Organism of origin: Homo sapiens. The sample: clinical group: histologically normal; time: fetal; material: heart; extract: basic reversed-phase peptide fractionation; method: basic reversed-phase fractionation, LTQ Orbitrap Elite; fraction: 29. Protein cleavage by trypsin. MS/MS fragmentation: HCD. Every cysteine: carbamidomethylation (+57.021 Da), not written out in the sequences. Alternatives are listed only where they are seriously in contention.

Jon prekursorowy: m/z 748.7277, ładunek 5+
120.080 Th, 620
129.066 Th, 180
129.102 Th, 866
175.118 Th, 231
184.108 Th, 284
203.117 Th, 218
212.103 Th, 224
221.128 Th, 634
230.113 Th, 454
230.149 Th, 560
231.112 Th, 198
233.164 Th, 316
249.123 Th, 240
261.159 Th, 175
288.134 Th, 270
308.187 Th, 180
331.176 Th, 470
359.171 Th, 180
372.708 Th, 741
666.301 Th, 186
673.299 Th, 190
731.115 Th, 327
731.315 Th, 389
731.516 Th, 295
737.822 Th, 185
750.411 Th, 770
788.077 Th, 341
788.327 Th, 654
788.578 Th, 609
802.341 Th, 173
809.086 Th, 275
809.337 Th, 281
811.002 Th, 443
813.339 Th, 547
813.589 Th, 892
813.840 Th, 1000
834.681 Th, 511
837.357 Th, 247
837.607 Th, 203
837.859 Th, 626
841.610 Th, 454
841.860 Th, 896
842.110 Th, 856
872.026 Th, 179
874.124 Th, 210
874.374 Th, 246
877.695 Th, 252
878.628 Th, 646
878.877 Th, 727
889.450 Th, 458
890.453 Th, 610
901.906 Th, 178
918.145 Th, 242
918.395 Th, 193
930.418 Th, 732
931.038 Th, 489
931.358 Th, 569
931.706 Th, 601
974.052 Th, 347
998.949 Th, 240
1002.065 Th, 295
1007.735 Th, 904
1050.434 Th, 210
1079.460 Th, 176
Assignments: 175.118 y(1) | 308.187 y(5)++ | 372.708 y(6)++ | 673.299 y(10)++ | 737.822 y(11)++ | 802.341 y(12)++ | 837.859 y(13)++ | 901.906 y(14)++ | 930.418 y(15)++ | 998.949 y(16)++ | 666.301 y(16)+++ | 811.002 y(19)+++ | 834.681 y(20)+++ | 877.695 y(21)+++ | 931.038 y(22)+++ | 974.052 y(23)+++ | 1007.735 y(24)+++ | 1050.434 y(25)+++ | 129.066 b(2) | 230.113 b(3) | 212.103 b(3)-H2O | 359.171 b(4)-H2O | 120.080 imm F
Candidate: AGTFLTKTECEACNCHGKAEECYYDENVARR, 99%
Modified residues: only the fixed ones; Elemental formula: C153H235N47O55S4; Monoisotopic mass: 3738.5919 Da; Explained intensity: 32%; Protein's organism: Homo sapiens; Observed mass: 3738.602 Da; Residues whose order the peaks leave open: A1-G2, F4-T6, C13-C15, C22-D25, N27-R30